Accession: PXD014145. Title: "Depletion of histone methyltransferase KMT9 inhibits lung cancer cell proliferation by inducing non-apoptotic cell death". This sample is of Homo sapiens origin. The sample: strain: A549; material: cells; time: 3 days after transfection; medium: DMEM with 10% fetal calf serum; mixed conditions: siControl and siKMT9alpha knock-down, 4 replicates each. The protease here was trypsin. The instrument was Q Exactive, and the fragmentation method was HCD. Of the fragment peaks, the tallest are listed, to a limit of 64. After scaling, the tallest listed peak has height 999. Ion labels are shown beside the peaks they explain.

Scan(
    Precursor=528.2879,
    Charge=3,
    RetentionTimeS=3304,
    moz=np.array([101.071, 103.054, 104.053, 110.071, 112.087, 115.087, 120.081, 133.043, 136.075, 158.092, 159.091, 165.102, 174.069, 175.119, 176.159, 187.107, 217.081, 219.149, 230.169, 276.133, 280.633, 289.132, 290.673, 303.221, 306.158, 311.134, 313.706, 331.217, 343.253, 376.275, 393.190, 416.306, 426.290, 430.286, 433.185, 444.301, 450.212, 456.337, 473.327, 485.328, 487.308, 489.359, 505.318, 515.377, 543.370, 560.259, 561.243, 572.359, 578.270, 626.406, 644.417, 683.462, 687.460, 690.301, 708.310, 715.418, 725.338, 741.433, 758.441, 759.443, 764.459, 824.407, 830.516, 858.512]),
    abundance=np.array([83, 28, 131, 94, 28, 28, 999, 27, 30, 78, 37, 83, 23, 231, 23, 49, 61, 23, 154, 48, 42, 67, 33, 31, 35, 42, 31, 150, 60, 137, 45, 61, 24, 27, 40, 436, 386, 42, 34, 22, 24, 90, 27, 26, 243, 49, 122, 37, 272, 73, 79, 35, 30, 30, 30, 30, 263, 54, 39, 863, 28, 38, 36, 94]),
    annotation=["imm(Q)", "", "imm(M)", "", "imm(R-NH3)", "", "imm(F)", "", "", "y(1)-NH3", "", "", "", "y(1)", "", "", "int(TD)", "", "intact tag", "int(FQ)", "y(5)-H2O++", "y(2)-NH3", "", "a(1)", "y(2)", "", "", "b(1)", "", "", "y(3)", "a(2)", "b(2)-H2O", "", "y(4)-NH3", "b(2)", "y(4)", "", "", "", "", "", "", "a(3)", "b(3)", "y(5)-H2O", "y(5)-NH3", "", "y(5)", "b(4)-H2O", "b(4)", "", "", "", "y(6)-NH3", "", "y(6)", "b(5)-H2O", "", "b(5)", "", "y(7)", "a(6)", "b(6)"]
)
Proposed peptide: [TMT6plex]-TIVTDVFQGSMR 0.99
Formula: C66[13C]4H116N17[15N]O21S | Theoretical neutral mass: 1581.8388 Da | Explained intensity: 81% | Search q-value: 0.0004 | Protein's organism: Homo sapiens | Precursor neutral mass: 1581.842 Da | Residues the ladder does not order: none